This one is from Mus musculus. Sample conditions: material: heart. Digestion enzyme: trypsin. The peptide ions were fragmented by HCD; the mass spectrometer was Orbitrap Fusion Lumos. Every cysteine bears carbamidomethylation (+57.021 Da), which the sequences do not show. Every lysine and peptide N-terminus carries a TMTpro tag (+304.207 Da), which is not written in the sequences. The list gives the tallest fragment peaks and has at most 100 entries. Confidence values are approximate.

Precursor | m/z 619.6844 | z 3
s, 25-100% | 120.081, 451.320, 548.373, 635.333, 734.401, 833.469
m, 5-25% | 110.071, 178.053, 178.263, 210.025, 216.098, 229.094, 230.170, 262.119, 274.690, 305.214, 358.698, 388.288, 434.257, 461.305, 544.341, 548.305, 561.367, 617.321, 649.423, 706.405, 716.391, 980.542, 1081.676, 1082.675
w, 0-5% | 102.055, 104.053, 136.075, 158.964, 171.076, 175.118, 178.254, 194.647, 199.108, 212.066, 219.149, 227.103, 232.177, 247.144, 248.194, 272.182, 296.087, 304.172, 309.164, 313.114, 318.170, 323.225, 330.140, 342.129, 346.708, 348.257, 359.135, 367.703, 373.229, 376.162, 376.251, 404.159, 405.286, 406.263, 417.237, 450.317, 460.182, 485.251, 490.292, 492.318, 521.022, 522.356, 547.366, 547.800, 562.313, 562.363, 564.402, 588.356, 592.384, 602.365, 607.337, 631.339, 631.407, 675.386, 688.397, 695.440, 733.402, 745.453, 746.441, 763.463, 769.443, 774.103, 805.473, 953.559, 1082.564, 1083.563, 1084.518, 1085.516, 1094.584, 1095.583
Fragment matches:
102.055 immonium E
120.081 immonium F
199.108 internal TP
216.098 internal NT
219.149 internal VF-CO
229.094 internal NN
247.144 internal VF
262.119 internal FN
274.690 y2²⁺
305.214 whole tag
330.140 internal NNT
373.229 y4-H2O²⁺
376.162 internal FNN
406.263 a1
434.257 b1
451.320 y1
548.305 b2
548.373 y2
607.337 a3
617.321 b3-H2O
631.407 y3-H2O
635.333 b3
649.423 y3
706.405 a4
716.391 b4-H2O
734.401 b4
745.453 y4-H2O
746.441 y4-NH3
763.463 y4
805.473 a5
833.469 b5
980.542 b6
1094.584 b7
1095.583 b7 13C
Rank 1: ENSVVFNNTPK
Estimated confidence: 99%
PTMs: only the fixed ones; Share of listed intensity explained: 65%; From protein: Flavin-containing monooxygenase 1 (Fmo1, P50285); Position in protein: 308-318